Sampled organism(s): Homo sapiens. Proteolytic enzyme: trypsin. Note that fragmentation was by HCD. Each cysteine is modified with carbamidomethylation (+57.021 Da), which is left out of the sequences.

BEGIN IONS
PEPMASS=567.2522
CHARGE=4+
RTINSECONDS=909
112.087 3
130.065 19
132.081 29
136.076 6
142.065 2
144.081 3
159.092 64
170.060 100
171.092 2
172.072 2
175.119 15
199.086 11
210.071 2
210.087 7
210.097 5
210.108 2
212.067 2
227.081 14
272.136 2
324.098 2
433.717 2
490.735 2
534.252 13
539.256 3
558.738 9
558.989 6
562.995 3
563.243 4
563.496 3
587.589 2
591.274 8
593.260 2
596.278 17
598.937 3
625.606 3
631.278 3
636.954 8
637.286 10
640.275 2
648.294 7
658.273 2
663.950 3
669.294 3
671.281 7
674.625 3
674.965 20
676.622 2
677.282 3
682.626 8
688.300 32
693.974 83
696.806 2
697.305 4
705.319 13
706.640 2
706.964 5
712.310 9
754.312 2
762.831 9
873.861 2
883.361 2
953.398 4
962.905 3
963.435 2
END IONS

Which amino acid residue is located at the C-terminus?
Arginine, i.e. R.

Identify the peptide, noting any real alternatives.
WGNNNRDNNNSNNRGSYNR (confidence 99%)

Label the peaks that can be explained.
175.119,y1
539.256,y4
596.278,y5
433.717,y7 2+
490.735,y8 2+
534.252,y9 2+
591.274,y10 2+
648.294,y11 2+
705.319,y12 2+
762.831,y13 2+
598.937,y15 3+
636.954,y16 3+
674.965,y17 3+
693.974,y18 3+
272.136,y2-NH3
963.435,y8-NH3
696.806,y12-NH3 2+
754.312,y13-NH3 2+
953.398,b8-H2O
562.995,p-NH3 4+
172.072,int(GN)
112.087,imm(R-NH3)
136.076,imm(Y)
159.092,imm(W)
563.243,p-NH3 4+ iso1
563.496,p-NH3 4+ iso2
637.286,y16 3+ iso1
697.305,y12-NH3 2+ iso1

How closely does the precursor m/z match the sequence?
+1.3 ppm, based on a calculated m/z of 567.2515.

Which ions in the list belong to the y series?
y1, y4, y5, y7, y8, y9, y10, y11, y12, y13, y15, y16, y17 and y18.